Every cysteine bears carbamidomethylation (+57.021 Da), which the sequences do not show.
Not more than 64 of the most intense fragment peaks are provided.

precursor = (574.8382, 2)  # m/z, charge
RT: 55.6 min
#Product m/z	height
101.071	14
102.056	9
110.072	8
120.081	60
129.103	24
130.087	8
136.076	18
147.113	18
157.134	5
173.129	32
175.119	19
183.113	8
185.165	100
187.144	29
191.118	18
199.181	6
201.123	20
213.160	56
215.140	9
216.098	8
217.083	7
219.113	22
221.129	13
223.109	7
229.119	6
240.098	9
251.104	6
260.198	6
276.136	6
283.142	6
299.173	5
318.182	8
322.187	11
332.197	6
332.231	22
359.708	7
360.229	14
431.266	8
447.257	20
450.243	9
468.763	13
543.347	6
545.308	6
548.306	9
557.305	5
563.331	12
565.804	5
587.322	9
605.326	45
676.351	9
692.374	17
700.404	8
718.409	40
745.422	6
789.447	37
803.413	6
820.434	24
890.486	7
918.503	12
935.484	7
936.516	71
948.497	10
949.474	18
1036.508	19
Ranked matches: {"LVFALGTDGKK": "99%"}
Mods: none
Formula: C53H89N13O15
Monoisotopic mass: 1147.6601 Da
Neutral mass: 1147.662 Da
Stretches of unproven order: L1-V2, G9-K10
Peaks accounted for: [(147.113, "y1"), (332.231, "y3"), (447.257, "y4"), (548.306, "y5"), (605.326, "y6"), (718.409, "y7"), (359.708, "y7 2+"), (789.447, "y8"), (936.516, "y9"), (468.763, "y9 2+"), (213.160, "b2"), (360.229, "b3"), (431.266, "b4"), (129.103, "y1-H2O"), (130.087, "y1-NH3"), (700.404, "y7-H2O"), (918.503, "y9-H2O"), (185.165, "a2"), (191.118, "internal FA-CO"), (217.083, "internal TD"), (219.113, "internal FA"), (318.182, "internal VFA"), (332.197, "internal FAL"), (120.081, "immonium F")]
Likely also present: LSEQELQFR, charge 2, m/z 575.30; its peaks: y1 175.119, b2 201.123, y2 322.187, y3 450.243, y4 563.331, y5 692.374, y6 820.434, y7 949.474, y8 1036.508

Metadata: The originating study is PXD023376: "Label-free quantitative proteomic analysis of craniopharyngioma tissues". The specimen is from Homo sapiens. Recorded for this sample: material: tumor tissue; clinical group: adamantinomatous craniopharyngioma. Proteins were proteolysed with trypsin. MS instrument: Q Exactive Plus | fragmentation: HCD.